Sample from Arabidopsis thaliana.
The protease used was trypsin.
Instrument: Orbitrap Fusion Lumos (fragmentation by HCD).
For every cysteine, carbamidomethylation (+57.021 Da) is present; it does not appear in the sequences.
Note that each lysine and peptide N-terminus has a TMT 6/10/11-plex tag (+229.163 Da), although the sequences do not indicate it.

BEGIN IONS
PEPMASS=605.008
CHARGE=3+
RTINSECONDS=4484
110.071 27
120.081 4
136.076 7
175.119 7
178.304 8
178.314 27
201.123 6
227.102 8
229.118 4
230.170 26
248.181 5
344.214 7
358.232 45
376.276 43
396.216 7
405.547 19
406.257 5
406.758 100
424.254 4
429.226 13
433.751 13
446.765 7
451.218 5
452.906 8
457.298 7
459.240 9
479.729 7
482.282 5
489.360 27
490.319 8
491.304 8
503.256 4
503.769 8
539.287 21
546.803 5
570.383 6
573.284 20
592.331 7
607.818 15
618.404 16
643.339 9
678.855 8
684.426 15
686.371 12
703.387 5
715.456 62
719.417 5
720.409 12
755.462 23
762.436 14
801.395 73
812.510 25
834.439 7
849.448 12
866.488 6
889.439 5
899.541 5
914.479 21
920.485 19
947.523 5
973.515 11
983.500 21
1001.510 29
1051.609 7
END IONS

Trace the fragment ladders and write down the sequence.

The precursor ion at m/z 605.008 carries charge 3+, so its neutral mass is 1812.002 Da.

y series, C-terminal residue first, counted from water plus a proton (19.018):
y1 376.276: +357.258 = K(+229.16)
y2 489.360: +113.084 = L/I
y3 618.404: +129.044 = E
y4 715.456: +97.052 = P
y5 812.510: +97.054 = P
y6 899.541: +87.031 = S
From the last y ion up to MH+: 913.47 = an open gap

b ions, from the N-terminus, starting at a proton (1.007):
b1 344.214: +343.207 = N with the terminal +229.16
b2 459.240: +115.026 = D
b3 573.284: +114.044 = N
b4 686.371: +113.087 = L/I
b5 801.395: +115.024 = D
b6 914.479: +113.084 = L/I
b7 1001.510: +87.031 = S

The peptide NDNLDLSPPELK is the match, with a theoretical mass of 1812.003 Da. Caveat: nothing in these steps tells L from I.

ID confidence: firm
Peak labels: int. LS 201.123; int. PE 227.102; int. LD 229.118; whole tag 230.170; b1 344.214; y4^2+ 358.232; y1 376.276; y5^2+ 406.758; b2 459.240; y2 489.360; b3 573.284; y3 618.404; b4 686.371; y4 715.456; b5 801.395; y5 812.510; y6 899.541; b6 914.479; a7 973.515; b7-18 983.500; b7 1001.510